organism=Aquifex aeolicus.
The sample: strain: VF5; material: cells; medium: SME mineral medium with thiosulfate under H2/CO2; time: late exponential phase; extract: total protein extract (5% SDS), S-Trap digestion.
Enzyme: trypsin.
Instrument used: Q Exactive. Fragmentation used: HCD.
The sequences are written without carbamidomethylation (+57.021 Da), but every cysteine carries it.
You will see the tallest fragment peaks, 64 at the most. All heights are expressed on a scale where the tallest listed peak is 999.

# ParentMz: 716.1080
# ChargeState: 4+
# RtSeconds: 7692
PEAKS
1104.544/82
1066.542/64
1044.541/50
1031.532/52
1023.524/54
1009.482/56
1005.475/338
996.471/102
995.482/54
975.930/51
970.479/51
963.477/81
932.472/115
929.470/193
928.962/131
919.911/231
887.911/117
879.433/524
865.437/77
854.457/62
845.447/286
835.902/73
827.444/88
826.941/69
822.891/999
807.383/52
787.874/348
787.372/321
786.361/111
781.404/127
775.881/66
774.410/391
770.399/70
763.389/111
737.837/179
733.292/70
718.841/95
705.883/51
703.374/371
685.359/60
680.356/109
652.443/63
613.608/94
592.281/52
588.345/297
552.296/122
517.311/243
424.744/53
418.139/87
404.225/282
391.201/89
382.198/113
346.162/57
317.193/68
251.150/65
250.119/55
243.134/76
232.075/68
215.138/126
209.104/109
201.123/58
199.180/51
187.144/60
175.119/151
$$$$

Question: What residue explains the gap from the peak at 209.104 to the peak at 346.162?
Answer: Observed difference: 137.058. Matching residue: histidine (H). Residue mass: 137.059.

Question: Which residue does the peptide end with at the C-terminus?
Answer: Residue: arginine (R).

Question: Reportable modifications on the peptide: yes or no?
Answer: No modifications to list.

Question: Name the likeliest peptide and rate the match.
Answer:
  AHHEEEPVRYPEVALVCAADALSAAR - 0.99

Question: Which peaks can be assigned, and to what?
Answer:
m/z 822.891: b(14)++
m/z 879.433: b(15)++
m/z 774.410: y(8)
m/z 703.374: y(7)
m/z 787.874: b(13)++ M+1
m/z 1005.475: y(10)
m/z 787.372: b(13)++
m/z 588.345: y(6)
m/z 845.447: y(9)
m/z 404.225: y(4)
m/z 517.311: y(5)
m/z 929.470: b(16)++ M+1
m/z 737.837: b(12)++
m/z 175.119: y(1)
m/z 928.962: b(16)++
m/z 209.104: b(2)
m/z 827.444: y(9)-H2O
m/z 418.139: int(CAAD)
m/z 1104.544: y(11)
m/z 733.292: b(6)
m/z 317.193: y(3)
m/z 232.075: int(CA)
m/z 685.359: y(7)-H2O
m/z 201.123: int(LS)
m/z 346.162: b(3)

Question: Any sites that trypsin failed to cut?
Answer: The peptide has 1, after R9.

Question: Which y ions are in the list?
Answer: y1, y3, y4, y5, y6, y7, y8, y9, y10 and y11.

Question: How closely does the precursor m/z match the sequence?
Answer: With a calculated m/z of 716.1054, the error comes to +3.6 ppm.